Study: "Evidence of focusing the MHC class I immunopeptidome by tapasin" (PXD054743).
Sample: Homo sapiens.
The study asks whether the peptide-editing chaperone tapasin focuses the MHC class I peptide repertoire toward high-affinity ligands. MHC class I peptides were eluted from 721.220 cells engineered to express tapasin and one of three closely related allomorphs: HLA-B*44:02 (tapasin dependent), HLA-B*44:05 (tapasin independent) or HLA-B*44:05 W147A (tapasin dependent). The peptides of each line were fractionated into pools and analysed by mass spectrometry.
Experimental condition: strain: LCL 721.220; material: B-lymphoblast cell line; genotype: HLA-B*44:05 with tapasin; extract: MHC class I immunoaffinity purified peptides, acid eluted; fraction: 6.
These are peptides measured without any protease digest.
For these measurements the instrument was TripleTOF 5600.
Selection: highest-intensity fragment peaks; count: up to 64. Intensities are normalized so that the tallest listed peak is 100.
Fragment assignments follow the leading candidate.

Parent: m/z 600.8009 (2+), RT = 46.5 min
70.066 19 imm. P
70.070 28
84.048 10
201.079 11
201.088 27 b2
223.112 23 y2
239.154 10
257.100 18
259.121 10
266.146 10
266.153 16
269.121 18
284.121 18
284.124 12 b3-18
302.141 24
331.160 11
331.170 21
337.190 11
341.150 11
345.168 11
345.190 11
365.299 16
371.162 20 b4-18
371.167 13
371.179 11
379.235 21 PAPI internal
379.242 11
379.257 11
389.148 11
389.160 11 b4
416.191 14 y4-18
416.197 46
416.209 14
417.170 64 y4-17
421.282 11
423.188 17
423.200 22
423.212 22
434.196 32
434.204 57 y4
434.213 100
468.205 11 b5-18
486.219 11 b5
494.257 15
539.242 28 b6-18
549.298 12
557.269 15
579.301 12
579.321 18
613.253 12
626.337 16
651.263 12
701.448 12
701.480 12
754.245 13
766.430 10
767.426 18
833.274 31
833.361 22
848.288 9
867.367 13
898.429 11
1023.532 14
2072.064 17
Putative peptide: AETSPAPIPNGF (prob. 90%)
Mods: none
Precursor mass error: +4.2 ppm
Intensity explained: 27%
Bond coverage: 5 of 11
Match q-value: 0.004
Species: Homo sapiens
Precursor neutral mass: 1199.587 Da